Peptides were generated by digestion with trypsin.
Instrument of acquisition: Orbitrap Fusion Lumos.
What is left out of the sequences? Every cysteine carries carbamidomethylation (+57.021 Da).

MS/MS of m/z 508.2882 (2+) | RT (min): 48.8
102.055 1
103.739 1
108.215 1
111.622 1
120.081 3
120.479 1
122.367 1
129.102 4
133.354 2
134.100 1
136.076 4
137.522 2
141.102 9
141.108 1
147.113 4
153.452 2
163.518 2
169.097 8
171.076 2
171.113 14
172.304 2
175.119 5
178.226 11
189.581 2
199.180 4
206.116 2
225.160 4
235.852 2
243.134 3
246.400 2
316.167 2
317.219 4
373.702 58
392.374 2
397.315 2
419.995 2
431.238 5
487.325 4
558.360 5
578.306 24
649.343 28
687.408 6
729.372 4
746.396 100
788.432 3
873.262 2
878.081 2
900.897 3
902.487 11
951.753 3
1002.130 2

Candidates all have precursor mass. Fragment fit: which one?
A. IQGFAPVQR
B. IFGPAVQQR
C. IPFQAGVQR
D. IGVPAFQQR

Candidate D, IGVPAFQQR. A count of matched b and y ions gives 2 for A, 3 for B, 2 for C and 8 for D.

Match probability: 99%
Peak annotations:
- y6, 746.396
- y6++, 373.702
- y5, 649.343
- y4, 578.306
- b2, 171.113
- y8, 902.487
- int. PA-CO, 141.102
- int. PA, 169.097
- y1, 175.119
- y3, 431.238
- y6-NH3, 729.372
- immonium F, 120.081
- int. PAF, 316.167